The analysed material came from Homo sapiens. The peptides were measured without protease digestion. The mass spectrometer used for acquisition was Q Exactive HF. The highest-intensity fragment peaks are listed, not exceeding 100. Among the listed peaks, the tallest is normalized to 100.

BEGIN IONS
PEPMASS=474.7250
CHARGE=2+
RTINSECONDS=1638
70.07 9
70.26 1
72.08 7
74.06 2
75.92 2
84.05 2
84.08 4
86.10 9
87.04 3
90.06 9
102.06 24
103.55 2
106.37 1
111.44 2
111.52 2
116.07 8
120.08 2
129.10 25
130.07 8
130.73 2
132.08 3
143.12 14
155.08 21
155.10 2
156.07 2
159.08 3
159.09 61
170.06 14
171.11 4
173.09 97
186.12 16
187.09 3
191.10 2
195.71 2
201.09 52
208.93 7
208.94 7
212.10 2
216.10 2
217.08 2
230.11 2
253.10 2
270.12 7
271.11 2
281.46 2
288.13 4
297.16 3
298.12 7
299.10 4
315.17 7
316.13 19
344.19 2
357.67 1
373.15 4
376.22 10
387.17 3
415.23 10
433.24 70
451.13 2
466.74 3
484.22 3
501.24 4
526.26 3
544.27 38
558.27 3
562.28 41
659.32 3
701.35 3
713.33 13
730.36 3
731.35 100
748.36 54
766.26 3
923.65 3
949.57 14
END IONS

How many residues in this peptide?
9 residues long.

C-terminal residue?
A, alanine.

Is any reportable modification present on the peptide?
No, there is none to report.

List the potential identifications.
AEWEGKGTA
P(correct): 99%

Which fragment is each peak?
{"74.06": "imm. T", "84.05": "imm. E-H2O", "84.08": "imm. K-NH3", "90.06": "y1", "102.06": "imm. E", "159.08": "int GT", "159.09": "imm. W", "173.09": "a2", "186.12": "int GK", "191.10": "y2", "201.09": "b2", "230.11": "y3-H2O", "288.13": "int EW-CO", "297.16": "int EGK-H2O", "298.12": "int EW-H2O", "315.17": "int EGK", "316.13": "int EW", "344.19": "int GKGT", "373.15": "int WEG", "376.22": "y4", "387.17": "b3", "415.23": "y5-H2O", "433.24": "y5", "501.24": "int WEGK", "544.27": "y6-H2O", "562.28": "y6", "730.36": "y7-H2O", "748.36": "y7"}